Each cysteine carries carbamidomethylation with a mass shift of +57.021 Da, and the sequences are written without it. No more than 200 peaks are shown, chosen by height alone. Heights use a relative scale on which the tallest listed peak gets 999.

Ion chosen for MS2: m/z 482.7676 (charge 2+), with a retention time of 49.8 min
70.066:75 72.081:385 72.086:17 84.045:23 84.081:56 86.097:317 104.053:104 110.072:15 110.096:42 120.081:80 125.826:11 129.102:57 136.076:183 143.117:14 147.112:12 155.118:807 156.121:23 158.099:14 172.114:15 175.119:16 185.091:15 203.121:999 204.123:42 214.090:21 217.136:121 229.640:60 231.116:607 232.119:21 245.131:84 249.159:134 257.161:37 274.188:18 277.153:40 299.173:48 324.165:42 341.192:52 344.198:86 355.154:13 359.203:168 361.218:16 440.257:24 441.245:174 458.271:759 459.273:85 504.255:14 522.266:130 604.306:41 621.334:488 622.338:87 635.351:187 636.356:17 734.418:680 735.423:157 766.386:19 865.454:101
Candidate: VMLYPSRV - 99%
Modified residues: none
Theoretical neutral mass: 963.5212 Da
Precursor mass error: -0.5 ppm
Matched intensity: 78%
Bonds covered: 6 of 7
Observed mass: 963.521 Da
Fragment matches: 274.188 = y2 | 361.218 = y3 | 458.271 = y4 | 229.640 = y4++ | 621.334 = y5 | 734.418 = y6 | 865.454 = y7 | 231.116 = b2 | 344.198 = b3 | 257.161 = y2-NH3 | 440.257 = y4-H2O | 441.245 = y4-NH3 | 359.203 = y6-NH3++ | 203.121 = a2 | 185.091 = PS internal | 217.136 = ML-CO internal | 245.131 = ML internal | 249.159 = LY-CO internal | 277.153 = LY internal | 341.192 = PSR internal | 504.255 = YPSR internal | 70.066 = imm. P | 72.081 = imm. V | 86.097 = imm. L/I | 104.053 = imm. M | 136.076 = imm. Y | 204.123 = a2 M+1 | 232.119 = b2 M+1 | 459.273 = y4 M+1 | 622.338 = y5 M+1 | 735.423 = y6 M+1

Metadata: Species: Dreissena polymorpha. Proteolysis was carried out with trypsin. The measurements were made on Q Exactive.